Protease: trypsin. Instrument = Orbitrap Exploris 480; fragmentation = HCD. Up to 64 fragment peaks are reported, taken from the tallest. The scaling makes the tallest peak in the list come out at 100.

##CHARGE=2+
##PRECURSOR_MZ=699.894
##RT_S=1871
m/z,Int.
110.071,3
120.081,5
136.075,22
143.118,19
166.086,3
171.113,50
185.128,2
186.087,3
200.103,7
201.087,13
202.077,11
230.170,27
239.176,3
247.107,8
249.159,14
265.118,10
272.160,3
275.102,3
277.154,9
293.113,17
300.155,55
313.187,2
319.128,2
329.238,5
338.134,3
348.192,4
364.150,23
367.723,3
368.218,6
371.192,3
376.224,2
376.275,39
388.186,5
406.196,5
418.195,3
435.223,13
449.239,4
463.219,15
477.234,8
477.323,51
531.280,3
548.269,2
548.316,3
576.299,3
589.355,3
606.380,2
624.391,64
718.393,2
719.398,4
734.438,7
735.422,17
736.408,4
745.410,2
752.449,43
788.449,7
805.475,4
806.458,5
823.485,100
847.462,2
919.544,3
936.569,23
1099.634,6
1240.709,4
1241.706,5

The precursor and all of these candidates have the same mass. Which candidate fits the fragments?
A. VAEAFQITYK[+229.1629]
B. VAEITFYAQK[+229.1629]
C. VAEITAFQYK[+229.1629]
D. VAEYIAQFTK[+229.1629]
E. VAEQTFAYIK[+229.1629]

D

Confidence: near certain, 99%
Annotation: 120.081 -> imm. F, 136.075 -> imm. Y, 143.118 -> a2, 171.113 -> b2, 185.128 -> int IA, 200.103 -> int AQ, 201.087 -> int AE, 230.170 -> cleaved tag, 249.159 -> int YI-CO, 265.118 -> int EY-CO, 272.160 -> a3, 275.102 -> int EY-H2O, 277.154 -> int YI, 293.113 -> int EY, 300.155 -> b3, 313.187 -> int IAQ, 348.192 -> int YIA, 364.150 -> int AEY, 376.275 -> y1, 388.186 -> int EYI-H2O, 406.196 -> int EYI, 435.223 -> a4, 463.219 -> b4, 477.234 -> int AEYI, 477.323 -> y2, 576.299 -> b5, 606.380 -> y3-H2O, 624.391 -> y3, 734.438 -> y4-H2O, 735.422 -> y4-NH3, 752.449 -> y4, 805.475 -> y5-H2O, 806.458 -> y5-NH3, 823.485 -> y5, 919.544 -> y6-NH3, 936.569 -> y6, 1099.634 -> y7